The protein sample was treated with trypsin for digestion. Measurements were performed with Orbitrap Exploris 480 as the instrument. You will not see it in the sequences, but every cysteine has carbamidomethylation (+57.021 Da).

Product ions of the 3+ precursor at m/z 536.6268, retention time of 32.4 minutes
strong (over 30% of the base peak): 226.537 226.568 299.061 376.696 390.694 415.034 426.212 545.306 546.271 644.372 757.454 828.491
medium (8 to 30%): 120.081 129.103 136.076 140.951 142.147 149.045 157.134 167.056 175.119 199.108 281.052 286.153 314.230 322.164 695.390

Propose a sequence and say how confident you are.
ERPYPHAIVAGIER
P(correct): 99%

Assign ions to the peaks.
136.08,Imm-Y
175.12,y1
286.15,b2
322.16,b5++
390.69,b6++
426.21,b7++
545.31,y5
546.27,b4
644.37,y6
757.45,y7
828.49,y8

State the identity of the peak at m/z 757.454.
m/z 757.454 is identified as y7, representing the last 7 residues (IVAGIER), charge 1+.